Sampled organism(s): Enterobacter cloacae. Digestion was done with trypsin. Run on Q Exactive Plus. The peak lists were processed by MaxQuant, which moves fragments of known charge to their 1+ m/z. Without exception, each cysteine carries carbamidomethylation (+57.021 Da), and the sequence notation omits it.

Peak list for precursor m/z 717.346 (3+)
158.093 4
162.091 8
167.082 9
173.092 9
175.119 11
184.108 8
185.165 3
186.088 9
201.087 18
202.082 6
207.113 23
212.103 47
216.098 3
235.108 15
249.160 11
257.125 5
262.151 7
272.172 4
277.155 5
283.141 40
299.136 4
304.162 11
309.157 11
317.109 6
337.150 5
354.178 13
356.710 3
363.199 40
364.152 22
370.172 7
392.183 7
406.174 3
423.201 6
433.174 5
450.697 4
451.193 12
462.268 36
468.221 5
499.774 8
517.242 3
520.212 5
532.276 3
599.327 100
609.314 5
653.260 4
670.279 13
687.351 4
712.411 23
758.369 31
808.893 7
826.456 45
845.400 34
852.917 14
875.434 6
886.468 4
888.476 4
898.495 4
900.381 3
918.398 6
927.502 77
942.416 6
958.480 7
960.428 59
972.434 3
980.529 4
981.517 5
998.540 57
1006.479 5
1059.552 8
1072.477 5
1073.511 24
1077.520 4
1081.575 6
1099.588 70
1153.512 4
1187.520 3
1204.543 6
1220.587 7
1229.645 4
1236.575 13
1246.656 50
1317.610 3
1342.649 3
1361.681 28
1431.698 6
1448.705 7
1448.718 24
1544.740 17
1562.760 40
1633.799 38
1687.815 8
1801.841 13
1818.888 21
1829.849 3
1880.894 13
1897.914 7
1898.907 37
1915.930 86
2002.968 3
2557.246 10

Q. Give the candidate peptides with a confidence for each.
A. FSPNAANSDFTATNIHVTSR (confident, 99%)

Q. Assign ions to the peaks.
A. [(599.327, "y5"), (1915.930, "y18"), (927.502, "y8"), (1099.588, "y10"), (998.540, "y9"), (1246.656, "y11"), (212.103, "int. PN"), (826.456, "y7"), (283.141, "int. PNA"), (363.199, "y3"), (1562.760, "y14"), (1633.799, "y15"), (1898.907, "y18-NH3"), (462.268, "y4"), (1361.681, "y12"), (1448.718, "y13"), (712.411, "y6"), (207.113, "a2"), (364.152, "int. DFT"), (1818.888, "y17"), (1544.740, "y14-H2O"), (235.108, "b2"), (852.917, "y16++"), (1801.841, "y17-NH3"), (354.178, "int. PNAA"), (175.119, "y1"), (186.088, "int. NA"), (173.092, "int. TA"), (499.774, "y9++"), (1687.815, "y16-NH3"), (184.108, "int. PN-CO"), (1897.914, "y18-H2O"), (262.151, "y2"), (808.893, "y15-NH3++"), (370.172, "int. SPNA"), (317.109, "int. NSD"), (1081.575, "y10-H2O"), (1431.698, "y13-NH3"), (202.082, "int. NS"), (468.221, "int. PNAAN"), (257.125, "int. NAA"), (981.517, "y9-NH3"), (299.136, "int. SPN"), (158.093, "y1-NH3"), (980.529, "y9-H2O"), (517.242, "b5"), (2002.968, "y19"), (356.710, "y6++"), (216.098, "int. TN")]

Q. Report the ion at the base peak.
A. It is y5 at m/z 599.327: the last 5 residues (HVTSR), charge 1+.

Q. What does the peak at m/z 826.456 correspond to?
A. At m/z 826.456: y7, corresponding to the last 7 residues (NIHVTSR), charge 1+.

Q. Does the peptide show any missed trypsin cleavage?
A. No missed cleavages.